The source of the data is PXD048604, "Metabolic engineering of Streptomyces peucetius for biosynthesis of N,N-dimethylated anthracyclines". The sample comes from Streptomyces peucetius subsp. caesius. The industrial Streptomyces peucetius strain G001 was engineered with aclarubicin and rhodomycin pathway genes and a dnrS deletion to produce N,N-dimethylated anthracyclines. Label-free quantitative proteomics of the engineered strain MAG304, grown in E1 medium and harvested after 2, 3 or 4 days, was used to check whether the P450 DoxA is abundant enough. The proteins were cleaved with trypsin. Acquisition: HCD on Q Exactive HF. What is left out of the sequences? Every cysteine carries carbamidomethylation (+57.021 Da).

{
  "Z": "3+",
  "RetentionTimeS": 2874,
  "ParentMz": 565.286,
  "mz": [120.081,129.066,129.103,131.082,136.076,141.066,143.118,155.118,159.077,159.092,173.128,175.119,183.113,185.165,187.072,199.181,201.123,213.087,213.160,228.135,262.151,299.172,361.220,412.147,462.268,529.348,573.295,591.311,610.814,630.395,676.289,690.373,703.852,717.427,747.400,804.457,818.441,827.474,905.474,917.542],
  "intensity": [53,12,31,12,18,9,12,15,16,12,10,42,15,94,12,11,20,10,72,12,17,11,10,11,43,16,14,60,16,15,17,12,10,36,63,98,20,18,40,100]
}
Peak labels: y1+ +R 175.119; y2+ +S 262.151; y3+ +V 361.220; y4+ +T 462.268; y5+ +E 591.311; y6+ +V 690.373; y7+ +G 747.400; y8+ +A 818.441; y9+ +S 905.474; b2+ +AG 129.066; b7+ 676.289; y5-H2O+ 573.295; b5-H2O+ 412.147; internal AGV 228.135; immonium F 120.081
Best candidate: AGEGDVFISAGVETVSR
Confidence: very strong, 99%
Mods: none | Chemical formula: C72H116N20O27 | Calculated monoisotopic mass: 1692.8319 Da | Intensity explained: 38% | Bond coverage: 11 of 16 | Neutral mass: 1692.836 Da | Residues the ladder does not order: A1-G2, E3-F7